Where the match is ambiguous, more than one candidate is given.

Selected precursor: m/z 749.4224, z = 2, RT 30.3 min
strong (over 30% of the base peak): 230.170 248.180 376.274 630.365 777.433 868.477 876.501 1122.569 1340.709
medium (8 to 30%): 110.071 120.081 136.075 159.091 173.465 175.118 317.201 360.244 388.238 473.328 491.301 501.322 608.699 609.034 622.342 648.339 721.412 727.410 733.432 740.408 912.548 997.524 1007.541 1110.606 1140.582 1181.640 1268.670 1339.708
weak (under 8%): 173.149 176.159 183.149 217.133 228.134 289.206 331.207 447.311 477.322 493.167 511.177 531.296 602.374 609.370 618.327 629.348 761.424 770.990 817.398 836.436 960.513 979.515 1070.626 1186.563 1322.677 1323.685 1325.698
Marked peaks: 376.27 is y1 +K(tmt), 491.30 is y2 +D, 622.34 is y3 +M, 721.41 is y4 +V, 868.48 is y5 +F, 997.52 is y6 +E, 1110.61 is y7 +L, 1181.64 is y8 +A, 317.20 is b1 +(tmt)-S, 388.24 is b2 +A, 501.32 is b3 +L, 630.37 is b4 +E, 777.43 is b5 +F, 876.50 is b6 +V, 1007.54 is b7 +M, 1122.57 is b8 +D, 979.52 is y6-H2O, 289.21 is a1, 360.24 is a2, 473.33 is a3, 602.37 is a4, 120.08 is F immonium, 230.17 is intact tag
Interpretation: (tmt)-SALEFVMDK(tmt)
Posterior probability: 99%
PTMs: a TMT 6/10/11-plex tag on the N-terminus and a TMT 6/10/11-plex tag on K9; Chemical formula: C62[13C]8H114N12[15N]2O19S; Intensity explained: 59%; Backbone bonds with an ion: 8 of 8; Protein match: Putative ABC transporter protein (CTHT_0068740, G0SH54); Species: Chaetomium thermophilum; Order not shown by the fragments: none

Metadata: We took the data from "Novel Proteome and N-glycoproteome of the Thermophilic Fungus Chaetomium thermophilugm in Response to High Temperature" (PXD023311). Species: Thermochaetoides thermophila. The proteins underwent trypsin digestion. Fragmentation by HCD; spectra measured on Q Exactive Plus.